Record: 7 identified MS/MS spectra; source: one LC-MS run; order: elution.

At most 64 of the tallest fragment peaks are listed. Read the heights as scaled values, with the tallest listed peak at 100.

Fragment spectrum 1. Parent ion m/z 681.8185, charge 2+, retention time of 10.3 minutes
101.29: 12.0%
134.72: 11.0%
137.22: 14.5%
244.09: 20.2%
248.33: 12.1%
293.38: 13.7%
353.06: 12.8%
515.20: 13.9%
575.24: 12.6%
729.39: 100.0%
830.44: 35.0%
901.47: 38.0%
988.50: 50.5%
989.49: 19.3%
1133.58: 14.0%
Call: ENMSATPSAEAVR
Confidence: highly likely, 90%
Species: Eubacterium maltosivorans
Explained peaks: 729.39 -> y7 | 830.44 -> y8 | 901.47 -> y9 | 988.50 -> y10 | 244.09 -> b2

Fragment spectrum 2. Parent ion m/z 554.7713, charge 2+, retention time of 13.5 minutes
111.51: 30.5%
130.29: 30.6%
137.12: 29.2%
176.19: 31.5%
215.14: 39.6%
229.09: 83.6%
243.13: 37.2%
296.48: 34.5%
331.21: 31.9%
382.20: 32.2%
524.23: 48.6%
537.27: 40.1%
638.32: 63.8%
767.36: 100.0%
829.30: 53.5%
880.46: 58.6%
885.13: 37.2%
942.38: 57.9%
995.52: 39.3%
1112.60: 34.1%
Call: NNIETGFSAR
Confidence: highly likely, 90%
Species: Eubacterium maltosivorans
Explained peaks: 537.27 -> y5 | 638.32 -> y6 | 767.36 -> y7 | 880.46 -> y8 | 229.09 -> b2

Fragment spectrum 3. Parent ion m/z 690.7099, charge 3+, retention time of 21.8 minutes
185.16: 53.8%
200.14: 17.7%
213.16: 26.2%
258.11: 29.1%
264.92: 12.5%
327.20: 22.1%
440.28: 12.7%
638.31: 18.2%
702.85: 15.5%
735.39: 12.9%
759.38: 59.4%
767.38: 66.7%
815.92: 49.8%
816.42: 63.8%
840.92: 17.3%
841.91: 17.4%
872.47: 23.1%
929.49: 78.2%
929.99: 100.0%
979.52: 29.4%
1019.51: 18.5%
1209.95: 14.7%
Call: IVNILLEEQADKASENKR
Confidence: highly likely, 90%
Species: Eubacterium maltosivorans
Explained peaks: 638.31 -> y11^2 | 702.85 -> y12^2 | 759.38 -> y13^2 | 815.92 -> y14^2 | 872.47 -> y15^2 | 929.49 -> y16^2 | 213.16 -> b2 | 327.20 -> b3 | 440.28 -> b4 | 185.16 -> a2 | 200.14 -> int KA | 258.11 -> int EQ | 816.42 -> y14^2 M+1 | 929.99 -> y16^2 M+1

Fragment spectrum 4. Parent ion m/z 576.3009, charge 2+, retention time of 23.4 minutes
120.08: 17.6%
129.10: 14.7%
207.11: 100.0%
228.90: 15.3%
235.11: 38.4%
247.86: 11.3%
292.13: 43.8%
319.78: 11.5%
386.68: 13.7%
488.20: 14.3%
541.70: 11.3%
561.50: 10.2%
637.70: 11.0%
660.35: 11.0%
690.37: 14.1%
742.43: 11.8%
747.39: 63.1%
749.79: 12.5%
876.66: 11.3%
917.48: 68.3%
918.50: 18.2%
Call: SFGLGSDEVIK
Confidence: highly likely, 90%
Species: Eubacterium maltosivorans
Explained peaks: 690.37 -> y6 | 747.39 -> y7 | 235.11 -> b2 | 292.13 -> b3 | 129.10 -> y1-H2O | 207.11 -> a2 | 120.08 -> imm(F)

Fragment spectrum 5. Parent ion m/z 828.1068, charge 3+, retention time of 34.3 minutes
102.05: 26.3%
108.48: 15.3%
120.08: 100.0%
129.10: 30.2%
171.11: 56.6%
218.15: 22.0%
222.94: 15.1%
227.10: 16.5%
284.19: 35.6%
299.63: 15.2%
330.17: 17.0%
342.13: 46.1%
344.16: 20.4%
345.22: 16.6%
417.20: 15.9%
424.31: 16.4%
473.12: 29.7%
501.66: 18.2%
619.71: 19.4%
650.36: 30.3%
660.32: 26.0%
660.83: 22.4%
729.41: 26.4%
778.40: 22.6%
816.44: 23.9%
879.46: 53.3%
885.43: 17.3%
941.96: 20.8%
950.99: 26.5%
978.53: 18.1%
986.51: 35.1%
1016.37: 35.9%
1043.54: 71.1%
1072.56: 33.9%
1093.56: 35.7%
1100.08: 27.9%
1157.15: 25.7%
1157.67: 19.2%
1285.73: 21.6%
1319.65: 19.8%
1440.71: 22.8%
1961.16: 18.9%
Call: AVLLNAEEEDIEIVKSPVGFPGR
Confidence: highly likely, 90%
Species: Eubacterium maltosivorans
Explained peaks: 729.41 -> y7 | 816.44 -> y8 | 1285.73 -> y12 | 950.99 -> y17^2 | 986.51 -> y18^2 | 1043.54 -> y19^2 | 1100.08 -> y20^2 | 171.11 -> b2 | 284.19 -> b3 | 102.05 -> imm(E) | 120.08 -> imm(F)

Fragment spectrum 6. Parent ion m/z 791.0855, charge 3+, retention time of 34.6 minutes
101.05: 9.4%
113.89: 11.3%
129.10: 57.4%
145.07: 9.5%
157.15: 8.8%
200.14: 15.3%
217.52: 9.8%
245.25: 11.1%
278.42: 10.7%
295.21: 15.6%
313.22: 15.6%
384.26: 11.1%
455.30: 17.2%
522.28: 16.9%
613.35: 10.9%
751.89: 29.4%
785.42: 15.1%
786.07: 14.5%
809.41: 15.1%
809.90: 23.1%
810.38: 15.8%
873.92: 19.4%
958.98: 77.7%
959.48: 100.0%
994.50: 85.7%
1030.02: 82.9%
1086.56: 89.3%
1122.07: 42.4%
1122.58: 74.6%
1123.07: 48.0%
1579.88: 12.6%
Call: KALAAGIEDVVFDRGGYIYTGR
Confidence: highly likely, 90%
Species: Eubacterium maltosivorans
Explained peaks: 751.89 -> y13^2 | 809.41 -> y14^2 | 873.92 -> y15^2 | 958.98 -> y17^2 | 994.50 -> y18^2 | 1030.02 -> y19^2 | 1086.56 -> y20^2 | 1122.07 -> y21^2 | 200.14 -> b2 | 313.22 -> b3 | 384.26 -> b4 | 455.30 -> b5 | 295.21 -> b3-H2O | 785.42 -> prec-NH3^3 | 959.48 -> y17^2 M+1 | 1122.58 -> y21^2 M+1

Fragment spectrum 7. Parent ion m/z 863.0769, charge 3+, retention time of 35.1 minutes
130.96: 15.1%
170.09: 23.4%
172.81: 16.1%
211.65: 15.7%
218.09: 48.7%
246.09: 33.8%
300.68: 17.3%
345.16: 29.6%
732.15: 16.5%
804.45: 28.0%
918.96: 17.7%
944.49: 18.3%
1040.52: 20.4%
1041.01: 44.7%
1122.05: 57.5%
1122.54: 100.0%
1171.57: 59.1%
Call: NMVYNEYLERQDEVMTGIINR
Confidence: highly likely, 90%
Species: Eubacterium maltosivorans
Explained peaks: 804.45 -> y7 | 918.96 -> y15^2 | 1040.52 -> y17^2 | 1122.05 -> y18^2 | 1171.57 -> y19^2 | 246.09 -> b2 | 345.16 -> b3 | 218.09 -> a2 | 1041.01 -> y17^2 M+1

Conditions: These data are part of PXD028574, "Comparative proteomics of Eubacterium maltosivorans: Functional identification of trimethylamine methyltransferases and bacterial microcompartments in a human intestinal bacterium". Biological source: Eubacterium maltosivorans. Eubacterium maltosivorans, a human gut bacterium, was grown on different quaternary amines (carnitine, choline, betaine) and a further condition to identify proteins such as trimethylamine methyltransferases and bacterial microcompartment proteins involved in their degradation. Each condition was done in two biological replicates and analysed by shotgun proteomics. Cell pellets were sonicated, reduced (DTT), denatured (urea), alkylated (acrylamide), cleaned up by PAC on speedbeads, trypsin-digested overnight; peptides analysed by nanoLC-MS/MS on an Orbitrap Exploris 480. Peptides were produced with trypsin as the protease. MS instrument: Orbitrap Exploris 480 | fragmentation: HCD.